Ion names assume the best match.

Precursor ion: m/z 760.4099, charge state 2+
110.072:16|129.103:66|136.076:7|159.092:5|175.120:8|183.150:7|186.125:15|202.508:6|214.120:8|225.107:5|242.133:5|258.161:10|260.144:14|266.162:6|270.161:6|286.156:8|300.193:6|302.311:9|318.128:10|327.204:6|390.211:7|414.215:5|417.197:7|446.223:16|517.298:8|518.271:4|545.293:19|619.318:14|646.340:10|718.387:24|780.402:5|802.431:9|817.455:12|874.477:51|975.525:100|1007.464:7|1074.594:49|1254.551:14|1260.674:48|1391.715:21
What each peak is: 159.092 -> Imm-W, 175.120 -> y1, 242.133 -> b2-18, 258.161 -> int WV-28, 260.144 -> b2, 286.156 -> int WV, 300.193 -> int VVT, 318.128 -> int MW, 390.211 -> y4, 417.197 -> int MWV, 446.223 -> b3, 517.298 -> a4, 518.271 -> y5, 545.293 -> b4, 619.318 -> y6, 646.340 -> b5, 718.387 -> y7, 802.431 -> b7, 817.455 -> y8, 874.477 -> y9, 975.525 -> y10, 1074.594 -> y11, 1260.674 -> y12, 1391.715 -> y13
Rank 1: KMWVTGVVTQGASR
Chance of being right: 0.99
Lower-ranked matches: nothing close
PTMs: none; Elemental formula: C66H110N20O19S; Calculated monoisotopic mass: 1518.7977 Da; Intensity explained: 71%; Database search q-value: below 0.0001; From protein: Lactadherin (MFGE8, Q95114); Species: Bos taurus; Neutral mass: 1518.805 Da; Order taken from the database: G11-S13

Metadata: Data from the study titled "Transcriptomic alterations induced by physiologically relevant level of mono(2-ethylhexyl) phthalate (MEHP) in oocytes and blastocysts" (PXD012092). Sample from Bos taurus. Recorded for this sample: material: in vitro matured oocytes (pool of 200). The peptides result from digestion with trypsin. The data come from Q Exactive.